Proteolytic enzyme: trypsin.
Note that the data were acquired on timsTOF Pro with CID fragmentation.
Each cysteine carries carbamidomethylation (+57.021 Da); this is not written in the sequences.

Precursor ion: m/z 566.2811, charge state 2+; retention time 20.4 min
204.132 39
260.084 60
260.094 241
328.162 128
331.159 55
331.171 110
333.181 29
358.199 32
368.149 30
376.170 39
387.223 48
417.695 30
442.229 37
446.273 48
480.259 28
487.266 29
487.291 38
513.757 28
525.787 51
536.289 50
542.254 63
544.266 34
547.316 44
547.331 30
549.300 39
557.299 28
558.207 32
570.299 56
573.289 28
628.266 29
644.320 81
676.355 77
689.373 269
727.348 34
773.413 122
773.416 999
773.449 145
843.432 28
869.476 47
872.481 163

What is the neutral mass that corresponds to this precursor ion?
1130.548 Da, from (m/z − 1.00728) × 2.

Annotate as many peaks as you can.
204.13,y2+
260.08,b3+
333.18,y3+
446.27,y4+
513.76,y10-H2O++
547.32,y5+
676.36,y6+
773.41,y7+
872.48,y8+

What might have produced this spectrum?
SGDVPETIEGK (0.99)

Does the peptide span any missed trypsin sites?
Zero.